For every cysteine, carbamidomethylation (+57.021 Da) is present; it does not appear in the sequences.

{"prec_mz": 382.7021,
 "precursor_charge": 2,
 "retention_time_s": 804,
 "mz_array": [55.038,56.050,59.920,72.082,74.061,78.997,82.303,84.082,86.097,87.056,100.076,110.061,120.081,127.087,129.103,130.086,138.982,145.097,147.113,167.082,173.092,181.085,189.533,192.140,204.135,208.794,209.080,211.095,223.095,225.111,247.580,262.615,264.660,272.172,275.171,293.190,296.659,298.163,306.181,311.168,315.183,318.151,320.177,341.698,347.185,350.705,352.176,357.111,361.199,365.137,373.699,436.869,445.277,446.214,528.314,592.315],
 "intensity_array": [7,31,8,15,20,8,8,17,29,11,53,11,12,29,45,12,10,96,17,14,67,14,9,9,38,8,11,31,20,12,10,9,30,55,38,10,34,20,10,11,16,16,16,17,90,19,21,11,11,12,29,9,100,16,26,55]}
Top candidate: ATM[+15.9949]GLAGK
Conf.: 99%
Mods: oxidation on M3
Molecular formula: C31H57N9O11S
Calculated mass: 763.3898 Da
Precursor error: -0.2 ppm
Intensity explained: 58%
Bonds covered: 6 of 7
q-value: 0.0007
Protein match: Alpha-1,3/1,6-mannosyltransferase ALG2 (Alg2, Q9DBE8)
Location: 384-391
Taxon: Mus musculus
Observed mass: 763.390 Da
Order not shown by the fragments: G4-L5
Peak labels: 445.277 (y5), 145.097 (a2), 347.185 (y7^2), 173.092 (b2), 592.315 (y6), 129.103 (y1-18), 275.171 (y3), 204.135 (y2), 296.659 (y6^2), 264.660 (y6-64^2), 86.097 (immonium L/I), 373.699 (prec-18^2), 528.314 (y6-64), 74.061 (immonium T), 350.705 (prec-64^2), 147.113 (y1), 84.082 (immonium K-17), 318.151 (M[+15.9949]GL internal), 315.183 (y7-64^2), 130.086 (y1-17)

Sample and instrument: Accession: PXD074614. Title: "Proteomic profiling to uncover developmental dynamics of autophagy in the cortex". The biological material was derived from Mus musculus. The sample: material: cortical synaptosomes; genotype: wild type; time: postnatal day 5. Cleavage enzyme: trypsin. Measurements were performed with Q Exactive as the instrument.